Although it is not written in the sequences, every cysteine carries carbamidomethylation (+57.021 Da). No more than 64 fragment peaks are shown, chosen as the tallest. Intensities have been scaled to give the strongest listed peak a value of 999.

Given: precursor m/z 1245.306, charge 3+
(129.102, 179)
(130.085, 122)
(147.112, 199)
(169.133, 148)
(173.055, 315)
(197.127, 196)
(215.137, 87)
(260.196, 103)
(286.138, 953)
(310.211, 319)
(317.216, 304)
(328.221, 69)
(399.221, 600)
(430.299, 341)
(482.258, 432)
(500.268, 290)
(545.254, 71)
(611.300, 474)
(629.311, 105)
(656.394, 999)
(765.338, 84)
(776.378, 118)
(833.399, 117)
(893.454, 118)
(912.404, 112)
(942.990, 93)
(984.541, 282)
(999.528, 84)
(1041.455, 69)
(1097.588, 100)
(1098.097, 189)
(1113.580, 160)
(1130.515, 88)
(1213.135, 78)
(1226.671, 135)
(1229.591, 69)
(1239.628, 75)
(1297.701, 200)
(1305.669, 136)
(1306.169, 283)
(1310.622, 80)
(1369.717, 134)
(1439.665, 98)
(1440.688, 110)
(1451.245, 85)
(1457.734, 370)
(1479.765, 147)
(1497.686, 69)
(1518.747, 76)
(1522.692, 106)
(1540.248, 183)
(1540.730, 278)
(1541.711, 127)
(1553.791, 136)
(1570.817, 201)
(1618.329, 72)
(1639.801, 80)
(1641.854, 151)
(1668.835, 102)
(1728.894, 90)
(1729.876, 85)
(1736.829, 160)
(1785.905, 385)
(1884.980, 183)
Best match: (carb)-ELLTEFGYKGEETPVIVGSALCALEGRDPELGLK
P(correct): 99%
Not ruled out: none close
Bonds covered: 28 of 33; Source protein: Elongation factor Tu, mitochondrial (TUFM, P49411); Protein positions: 204-237; Protein's organism: Homo sapiens; Neutral mass: 3732.896 Da; Order taken from the database: G10-E11, P14-V15, G26-D28, P29-E30
Fragment ions: [(147.112, "y1"), (260.196, "y2"), (317.216, "y3"), (430.299, "y4"), (656.394, "y6"), (984.541, "y9"), (1113.580, "y10"), (1226.671, "y11"), (1297.701, "y12"), (1457.734, "y13"), (1570.817, "y14"), (1641.854, "y15"), (1728.894, "y16"), (1785.905, "y17"), (893.454, "y17^2+"), (1884.980, "y18"), (942.990, "y18^2+"), (999.528, "y19^2+"), (1097.588, "y21^2+"), (1305.669, "y25^2+"), (1369.717, "y26^2+"), (1451.245, "y27^2+"), (1479.765, "y28^2+"), (173.055, "b1"), (286.138, "b2"), (399.221, "b3"), (500.268, "b4"), (629.311, "b5"), (776.378, "b6"), (833.399, "b7"), (1310.622, "b11"), (1439.665, "b12"), (1736.829, "b15"), (129.102, "y1-18"), (130.085, "y1-17"), (1553.791, "y14-17"), (482.258, "b4-18"), (611.300, "b5-18"), (1522.692, "b13-18"), (1239.628, "precursor-17^3+"), (169.133, "internal-PV-28"), (197.127, "internal-PV"), (215.137, "internal-LT"), (310.211, "internal-PVI"), (328.221, "internal-LLT"), (1098.097, "y21^2+ 13C"), (1306.169, "y25^2+ 13C")]

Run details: organism=Homo sapiens. Conditions of this sample: clinical group: histologically normal; time: fetal; material: testis; extract: basic reversed-phase peptide fractionation; method: basic reversed-phase fractionation, LTQ Orbitrap Elite; fraction: 24. Digestion enzyme: trypsin. The data were collected using HCD fragmentation.